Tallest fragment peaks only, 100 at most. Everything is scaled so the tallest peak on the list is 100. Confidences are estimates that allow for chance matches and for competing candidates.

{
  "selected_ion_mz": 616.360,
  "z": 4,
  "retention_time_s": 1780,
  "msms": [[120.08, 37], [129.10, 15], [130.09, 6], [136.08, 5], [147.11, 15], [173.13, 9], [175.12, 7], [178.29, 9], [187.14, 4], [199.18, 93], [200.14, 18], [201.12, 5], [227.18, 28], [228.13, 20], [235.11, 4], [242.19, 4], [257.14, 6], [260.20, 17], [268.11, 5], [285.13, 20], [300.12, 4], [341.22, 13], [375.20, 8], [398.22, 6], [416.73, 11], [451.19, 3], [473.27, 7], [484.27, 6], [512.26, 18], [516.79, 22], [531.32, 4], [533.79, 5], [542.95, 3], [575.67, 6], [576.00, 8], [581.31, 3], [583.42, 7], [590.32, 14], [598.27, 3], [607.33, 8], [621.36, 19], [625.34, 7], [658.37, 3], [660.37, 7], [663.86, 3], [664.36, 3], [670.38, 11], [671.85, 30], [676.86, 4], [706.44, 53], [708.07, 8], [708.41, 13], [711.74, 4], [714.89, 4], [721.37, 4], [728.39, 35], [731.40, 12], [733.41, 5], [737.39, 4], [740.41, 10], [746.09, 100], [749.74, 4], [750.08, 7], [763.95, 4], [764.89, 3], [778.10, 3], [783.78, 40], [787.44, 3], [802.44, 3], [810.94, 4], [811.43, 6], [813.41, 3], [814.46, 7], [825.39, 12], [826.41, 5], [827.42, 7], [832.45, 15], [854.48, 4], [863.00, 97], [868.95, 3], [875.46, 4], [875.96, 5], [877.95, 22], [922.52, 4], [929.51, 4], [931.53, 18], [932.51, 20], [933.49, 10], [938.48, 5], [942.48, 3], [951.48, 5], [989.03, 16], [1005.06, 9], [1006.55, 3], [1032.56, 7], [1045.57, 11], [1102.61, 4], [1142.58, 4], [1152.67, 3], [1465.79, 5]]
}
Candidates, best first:
  LLNIFHPTDPVAYRLEPLILK (confidence 99%)
PTMs: none
Chemical formula: C118H188N28O29
Share of listed intensity explained: 63%
Backbone bonds with an ion: 13 of 20
Neutral mass: 2461.411 Da
Order taken from the database: P7-T8, P10-E16
Ion assignments: 147.11 [y1], 260.20 [y2], 187.14 [y3++], 583.42 [y5], 706.44 [y12++], 763.95 [y13++], 863.00 [y15++], 575.67 [y15+++], 931.53 [y16++], 621.36 [y16+++], 1005.06 [y17++], 670.38 [y17+++], 708.07 [y18+++], 746.09 [y19+++], 783.78 [y20+++], 227.18 [b2], 341.22 [b3], 989.03 [b17++], 1045.57 [b18++], 129.10 [y1-H2O], 130.09 [y1-NH3], 242.19 [y2-H2O], 854.48 [y15-NH3++], 922.52 [y16-H2O++], 199.18 [a2], 200.14 [internal-LN-CO], 228.13 [internal-LN], 257.14 [internal-FH-CO], 285.13 [internal-FH], 375.20 [internal-NIF], 398.22 [internal-IFH], 451.19 [internal-HPTD], 512.26 [internal-NIFH], 120.08 [imm(F)], 136.08 [imm(Y)], 576.00 [y15+++ 13C], 708.41 [y18+++ 13C]
Likely co-fragmented peptide: VFRPSALASHFELPSDFFSLTAEEVKR/5 at m/z 616.92, with 175.12 [y1], 531.32 [y4], 658.37 [b6], 660.37 [y5], 731.40 [y6], 832.45 [y7], 929.51 [b9], 1032.56 [y9]

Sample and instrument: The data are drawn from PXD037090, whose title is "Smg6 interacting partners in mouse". Source species: Mus musculus. The study asks how the NMD endonuclease SMG6 acts in male germ cells and whether it links to the chromatoid body and the piRNA pathway. Testis lysates from adult mice were immunoprecipitated with anti-SMG6, anti-SMG7 or rabbit IgG control, and the bound proteins were identified by mass spectrometry. Conditions of this sample: material: chromatoid body from testis; genotype: control (Smg6 floxed, Ngn3-Cre negative); extract: DDX4 immunoprecipitation (chromatoid body isolation). The peptides come from proteins digested with trypsin. The measurements used LTQ Orbitrap Elite as the mass spectrometer and HCD for fragmentation.